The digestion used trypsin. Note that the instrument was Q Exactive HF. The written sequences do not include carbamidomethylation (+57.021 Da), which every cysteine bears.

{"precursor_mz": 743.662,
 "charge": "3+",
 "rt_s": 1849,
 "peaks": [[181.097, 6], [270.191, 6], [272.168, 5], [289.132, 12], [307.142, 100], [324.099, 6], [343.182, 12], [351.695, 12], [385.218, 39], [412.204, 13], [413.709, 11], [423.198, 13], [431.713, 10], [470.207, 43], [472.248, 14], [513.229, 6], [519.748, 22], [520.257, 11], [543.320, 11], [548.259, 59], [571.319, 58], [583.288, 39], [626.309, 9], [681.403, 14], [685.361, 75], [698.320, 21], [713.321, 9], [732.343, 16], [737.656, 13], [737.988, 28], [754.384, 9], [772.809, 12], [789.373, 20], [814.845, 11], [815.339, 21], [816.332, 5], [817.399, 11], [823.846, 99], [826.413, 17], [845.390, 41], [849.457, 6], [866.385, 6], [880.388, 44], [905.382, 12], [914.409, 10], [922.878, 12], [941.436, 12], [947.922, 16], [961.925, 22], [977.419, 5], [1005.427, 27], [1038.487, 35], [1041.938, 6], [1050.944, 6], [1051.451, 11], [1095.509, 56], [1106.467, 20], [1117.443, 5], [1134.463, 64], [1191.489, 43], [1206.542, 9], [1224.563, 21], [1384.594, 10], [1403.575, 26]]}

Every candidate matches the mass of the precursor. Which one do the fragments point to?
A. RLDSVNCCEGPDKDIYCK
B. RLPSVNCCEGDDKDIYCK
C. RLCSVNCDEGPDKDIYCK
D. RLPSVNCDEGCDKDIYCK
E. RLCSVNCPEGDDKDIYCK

The answer is RLDSVNCCEGPDKDIYCK, option A. Matched fragment ions of the b and y series: 31 for A, 13 for B, 21 for C, 13 for D and 13 for E.

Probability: 99%
Assignments: 307.142 is y2, 823.846 is b14^2, 685.361 is b6, 1134.463 is b9, 548.259 is y9^2, 571.319 is b5, 1095.509 is y9, 880.388 is b15^2, 1191.489 is b10, 470.207 is y3, 845.390 is b7, 583.288 is y4, 385.218 is b3, 1038.487 is y8, 737.988 is p-NH3^3, 1005.427 is b8, 1403.575 is b12, 961.925 is b16^2, 519.748 is y8^2, 1224.563 is y10, 698.320 is y5, 815.339 is b14-NH3^2, 1106.467 is a9, 826.413 is y6, 472.248 is b4, 423.198 is b7^2, 737.656 is p-H2O^3, 941.436 is y7, 343.182 is b6^2, 289.132 is y2-H2O, 772.809 is y12^2, 922.878 is y15^2, 543.320 is a5, 814.845 is b14-H2O^2, 817.399 is a7, 413.709 is y6^2, 1384.594 is y11, 1206.542 is y10-H2O, 270.191 is b2, 324.099 is int YC, 1041.938 is b17^2, 1117.443 is b9-NH3, 977.419 is a8